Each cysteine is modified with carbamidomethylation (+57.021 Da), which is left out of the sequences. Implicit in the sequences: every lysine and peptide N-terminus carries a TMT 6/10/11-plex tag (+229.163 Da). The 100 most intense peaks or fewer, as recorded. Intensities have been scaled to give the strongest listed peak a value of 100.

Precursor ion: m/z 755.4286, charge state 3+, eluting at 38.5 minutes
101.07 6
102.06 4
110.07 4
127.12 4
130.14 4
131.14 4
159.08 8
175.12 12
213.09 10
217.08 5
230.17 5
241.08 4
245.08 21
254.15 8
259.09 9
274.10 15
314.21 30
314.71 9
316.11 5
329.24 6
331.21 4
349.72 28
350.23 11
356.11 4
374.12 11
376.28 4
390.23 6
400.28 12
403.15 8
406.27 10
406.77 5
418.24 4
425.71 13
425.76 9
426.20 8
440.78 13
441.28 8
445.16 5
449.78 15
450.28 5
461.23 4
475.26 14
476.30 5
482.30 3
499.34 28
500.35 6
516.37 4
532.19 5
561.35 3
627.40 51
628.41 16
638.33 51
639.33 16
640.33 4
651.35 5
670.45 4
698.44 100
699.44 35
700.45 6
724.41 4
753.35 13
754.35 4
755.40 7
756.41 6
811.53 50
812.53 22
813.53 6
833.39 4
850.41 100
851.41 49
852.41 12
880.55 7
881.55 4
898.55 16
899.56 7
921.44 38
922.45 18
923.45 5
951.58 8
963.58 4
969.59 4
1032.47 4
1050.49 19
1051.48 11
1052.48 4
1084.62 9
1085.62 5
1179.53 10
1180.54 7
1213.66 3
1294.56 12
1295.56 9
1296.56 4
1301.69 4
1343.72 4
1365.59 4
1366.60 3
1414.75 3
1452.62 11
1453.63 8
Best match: TPLTHALPGLSEQEGQK, 0.85
Modifications: only the fixed ones; Calculated monoisotopic mass: 2263.2578 Da; Precursor mass error: +2.7 ppm; Intensity explained: 7%; Cleavages seen: 5 of 16; From protein: Glypican-1 (Gpc1, A0ABK0L6Z9); Protein positions: 512-528
Peak assignments: 376.28 = y1; 561.35 = y3; 1301.69 = y10; 651.35 = y10++; 390.23 = b5++; 425.76 = b6++; 963.58 = b7; 482.30 = b7++; 400.28 = a2; 101.07 = Imm-Q; 102.06 = Imm-E; 110.07 = Imm-H; 230.17 = cleaved tag; 127.12 = tag reporter; 130.14 = tag reporter; 131.14 = tag reporter
Further peaks fit a co-eluting peptide: VAVQAISADEEAPDYGSGVR/3 at m/z 755.05, with 175.12 = y1; 331.21 = y3; 418.24 = y4; 475.26 = y5; 499.34 = b3; 627.40 = b4; 638.33 = y6; 698.44 = b5; 753.35 = y7; 811.53 = b6; 850.41 = y8; 898.55 = b7; 921.44 = y9; 969.59 = b8; 1050.49 = y10; 1084.62 = b9; 1179.53 = y11; 1213.66 = b10; 1294.56 = y12; 1365.59 = y13; 1452.62 = y14

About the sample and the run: The sample is from Rattus norvegicus. The sample: material: adenohypophysis; multiplexed conditions: negative control and GnRH (gonadorelin) treated. The peptides come from proteins digested with trypsin. Setup: Q Exactive HF, HCD.